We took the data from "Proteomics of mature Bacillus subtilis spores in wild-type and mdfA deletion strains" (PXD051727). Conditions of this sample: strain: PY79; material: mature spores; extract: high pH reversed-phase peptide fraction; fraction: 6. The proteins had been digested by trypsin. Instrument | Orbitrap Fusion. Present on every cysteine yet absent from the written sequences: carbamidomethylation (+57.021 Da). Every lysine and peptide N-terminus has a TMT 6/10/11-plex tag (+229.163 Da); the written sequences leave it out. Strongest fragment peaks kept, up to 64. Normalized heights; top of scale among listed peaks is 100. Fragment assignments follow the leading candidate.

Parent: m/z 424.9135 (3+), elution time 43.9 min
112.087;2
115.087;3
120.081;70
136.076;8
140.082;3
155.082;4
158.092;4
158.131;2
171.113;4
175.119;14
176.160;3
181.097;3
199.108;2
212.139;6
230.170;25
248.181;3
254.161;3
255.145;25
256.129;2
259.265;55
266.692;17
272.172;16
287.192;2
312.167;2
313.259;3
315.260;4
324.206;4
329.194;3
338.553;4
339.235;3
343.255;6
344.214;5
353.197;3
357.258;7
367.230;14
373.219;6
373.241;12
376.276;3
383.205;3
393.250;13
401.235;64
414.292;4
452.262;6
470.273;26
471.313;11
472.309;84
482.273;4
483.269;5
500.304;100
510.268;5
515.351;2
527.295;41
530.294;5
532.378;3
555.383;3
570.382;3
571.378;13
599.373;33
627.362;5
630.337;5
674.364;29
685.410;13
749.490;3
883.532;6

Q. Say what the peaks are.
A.
112.087,Imm-R-NH3
120.081,Imm-F
155.082,internal-GP
158.092,y1-NH3+
171.113,internal-PT-CO
175.119,y1+
181.097,internal-PT-H2O
199.108,internal-PT
230.170,intact tag
254.161,y2-H2O+
255.145,y2-NH3+
256.129,internal-GPT
272.172,y2+
287.192,b1+
344.214,b2+
373.219,y3+
373.241,a3+
401.235,b3+
452.262,y4-H2O+
470.273,y4+
472.309,a4+
500.304,b4+
510.268,y5-NH3+
527.295,y5+
571.378,a5+
599.373,b5+
674.364,y6+

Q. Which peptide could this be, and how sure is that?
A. GGGVVFGPTPR
Confidence: 0.99

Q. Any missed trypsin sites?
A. None present.

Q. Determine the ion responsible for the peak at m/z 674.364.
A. m/z 674.364 is labelled y6+, which refers to the last 6 residues (FGPTPR), charge 1+.